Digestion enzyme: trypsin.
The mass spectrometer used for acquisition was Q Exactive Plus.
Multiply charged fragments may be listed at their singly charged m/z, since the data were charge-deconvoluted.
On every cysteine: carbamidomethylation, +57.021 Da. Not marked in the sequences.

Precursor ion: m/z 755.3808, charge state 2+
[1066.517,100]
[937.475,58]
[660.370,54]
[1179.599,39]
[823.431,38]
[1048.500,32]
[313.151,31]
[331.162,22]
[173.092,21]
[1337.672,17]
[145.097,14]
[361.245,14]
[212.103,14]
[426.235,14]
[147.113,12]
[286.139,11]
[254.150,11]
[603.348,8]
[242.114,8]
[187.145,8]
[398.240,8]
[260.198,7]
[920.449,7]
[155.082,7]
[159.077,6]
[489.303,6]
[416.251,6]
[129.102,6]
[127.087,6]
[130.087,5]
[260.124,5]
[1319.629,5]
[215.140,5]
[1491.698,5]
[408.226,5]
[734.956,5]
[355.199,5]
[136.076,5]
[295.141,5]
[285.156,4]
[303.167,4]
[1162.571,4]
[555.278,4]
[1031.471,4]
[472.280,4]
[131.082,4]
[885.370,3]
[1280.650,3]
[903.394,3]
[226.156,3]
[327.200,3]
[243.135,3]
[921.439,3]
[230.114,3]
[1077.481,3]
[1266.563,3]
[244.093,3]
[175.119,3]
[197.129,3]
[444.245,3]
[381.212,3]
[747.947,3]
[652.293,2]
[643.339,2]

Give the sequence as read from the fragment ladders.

The precursor appears at m/z 755.3808 with charge 2+; its neutral mass is 1508.747 Da.

Starting from water plus a proton (19.018), the y series reads from the C-terminus:
y1 147.113: +128.095 = K
y2 260.198: +113.085 = L/I
y3 361.245: +101.047 = T
y4 489.303: +128.058 = Q
y5 603.348: +114.045 = N
y6 660.370: +57.022 = G
y7 823.431: +163.061 = Y
y8 937.475: +114.044 = N
y9 1066.517: +129.042 = E
y10 1179.599: +113.082 = L/I
y11 1280.650: +101.051 = T
y12 1337.672: +57.022 = G
Step from the last y ion to MH+: 172.08 = maybe A + T; order not shown

Beginning at a proton (1.007), read the b ions from the N-terminus:
b2 173.092: +172.085 = maybe A + T; order not shown
b3 230.114: +57.022 = G
b4 331.162: +101.048 = T
b5 444.245: +113.083 = L/I

Putting the steps together: <172.085>GTLENYGNQTLK. This is not a full sequence. I and L are not distinguished.

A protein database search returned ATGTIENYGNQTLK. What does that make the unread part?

172.085 = AT (calculated 172.085)
Whole peptide: calculated 1508.747 Da, measured 1508.747.

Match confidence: 99%
What each peak is:
129.102  y1-H2O
130.087  y1-NH3
131.082  int. TG-CO
136.076  immonium Y
145.097  a2
147.113  y1
155.082  b2-H2O
159.077  int. TG
173.092  b2
187.145  int. TI-CO
197.129  int. TI-H2O
212.103  b3-H2O
215.140  int. TI
230.114  b3
242.114  int. TGT-H2O
243.135  int. IE
244.093  int. EN
260.124  int. TGT
260.198  y2
303.167  a4
313.151  b4-H2O
331.162  b4
361.245  y3
416.251  a5
426.235  b5-H2O
444.245  b5
472.280  y4-NH3
489.303  y4
555.278  b6-H2O
603.348  y5
643.339  y6-NH3
660.370  y6
823.431  y7
920.449  y8-NH3
937.475  y8
1048.500  y9-H2O
1066.517  y9
1162.571  y10-NH3
1179.599  y10
1280.650  y11
1337.672  y12